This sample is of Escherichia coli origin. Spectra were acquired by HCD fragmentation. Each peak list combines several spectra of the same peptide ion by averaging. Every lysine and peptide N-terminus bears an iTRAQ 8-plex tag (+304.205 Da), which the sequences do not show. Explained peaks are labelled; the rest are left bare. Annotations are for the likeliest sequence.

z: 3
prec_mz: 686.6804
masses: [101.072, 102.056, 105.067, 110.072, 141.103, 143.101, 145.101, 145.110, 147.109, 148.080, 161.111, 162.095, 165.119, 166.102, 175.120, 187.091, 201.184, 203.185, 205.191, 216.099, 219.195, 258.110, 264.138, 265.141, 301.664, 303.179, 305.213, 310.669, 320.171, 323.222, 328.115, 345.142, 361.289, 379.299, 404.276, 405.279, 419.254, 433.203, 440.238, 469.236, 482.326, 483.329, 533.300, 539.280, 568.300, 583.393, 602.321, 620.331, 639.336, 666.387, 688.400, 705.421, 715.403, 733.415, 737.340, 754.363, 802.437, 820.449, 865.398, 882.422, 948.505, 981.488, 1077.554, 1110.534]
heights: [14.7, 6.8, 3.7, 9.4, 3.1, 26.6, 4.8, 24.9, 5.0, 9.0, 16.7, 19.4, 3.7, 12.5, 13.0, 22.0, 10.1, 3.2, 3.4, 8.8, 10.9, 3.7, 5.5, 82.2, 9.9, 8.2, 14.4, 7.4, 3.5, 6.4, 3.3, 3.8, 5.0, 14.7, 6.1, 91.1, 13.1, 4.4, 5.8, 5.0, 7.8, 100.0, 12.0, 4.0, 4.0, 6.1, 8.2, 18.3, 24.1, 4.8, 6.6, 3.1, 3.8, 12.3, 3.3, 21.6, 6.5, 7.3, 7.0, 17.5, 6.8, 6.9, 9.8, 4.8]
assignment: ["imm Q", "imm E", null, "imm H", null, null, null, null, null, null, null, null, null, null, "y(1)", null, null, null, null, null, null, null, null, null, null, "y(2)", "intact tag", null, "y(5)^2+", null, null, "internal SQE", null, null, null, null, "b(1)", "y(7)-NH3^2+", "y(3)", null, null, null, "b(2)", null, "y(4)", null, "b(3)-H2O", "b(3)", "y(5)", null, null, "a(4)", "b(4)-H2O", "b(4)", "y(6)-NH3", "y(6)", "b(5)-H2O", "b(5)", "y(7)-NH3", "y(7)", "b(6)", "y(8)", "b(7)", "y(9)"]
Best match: NNSLSQEVQN[+0.9840]AQHQR
How sure: confident, 99%
Other candidates: nothing close
Modified residues: deamidation on N10 | Elemental formula: C76[13C]7H136N29[15N]O31 | Theoretical neutral mass: 2057.0193 Da | Intensity explained: 33% | Bond coverage: 14 of 14 | Species: Escherichia coli | Stretches of unproven order: none